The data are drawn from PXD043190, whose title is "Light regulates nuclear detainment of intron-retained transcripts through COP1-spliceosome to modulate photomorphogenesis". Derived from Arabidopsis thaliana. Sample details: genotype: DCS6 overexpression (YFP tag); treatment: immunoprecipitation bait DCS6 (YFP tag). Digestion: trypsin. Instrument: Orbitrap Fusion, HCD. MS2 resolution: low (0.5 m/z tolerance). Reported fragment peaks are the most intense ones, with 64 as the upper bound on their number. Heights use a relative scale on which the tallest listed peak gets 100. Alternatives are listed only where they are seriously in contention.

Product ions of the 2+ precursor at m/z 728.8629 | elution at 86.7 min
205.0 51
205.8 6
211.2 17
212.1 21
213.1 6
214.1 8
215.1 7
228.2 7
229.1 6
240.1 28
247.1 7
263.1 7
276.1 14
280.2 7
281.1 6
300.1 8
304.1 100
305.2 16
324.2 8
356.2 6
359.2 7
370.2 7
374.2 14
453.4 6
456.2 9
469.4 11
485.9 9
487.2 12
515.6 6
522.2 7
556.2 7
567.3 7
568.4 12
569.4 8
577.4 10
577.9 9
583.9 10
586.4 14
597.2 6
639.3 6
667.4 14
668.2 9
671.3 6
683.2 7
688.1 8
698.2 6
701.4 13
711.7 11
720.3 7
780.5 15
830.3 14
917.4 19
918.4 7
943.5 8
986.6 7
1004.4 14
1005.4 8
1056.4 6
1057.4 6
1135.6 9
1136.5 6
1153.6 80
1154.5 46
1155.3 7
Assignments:
374.2,y3
487.2,y4
586.4,y5
701.4,y6
830.3,y7
943.5,y8
1056.4,y9
1153.6,y10
577.4,y10(2+)
205.0,b2
304.1,b3
356.2,y3-18
683.2,y6-18
1135.6,y10-18
276.1,a3
568.4,y5-18 or y10-18(2+)
1136.5,y10-18 isotope
1154.5,y10 isotope
Peptide call: M(ox)GVPLLEDVLHSM (prob. 99%)
Precursor error: +0.7 ppm
Share of listed intensity explained: 50%
Bond coverage: 9 of 12
Measured neutral mass: 1455.711 Da
Residues the ladder does not order: M1-G2, H11-M13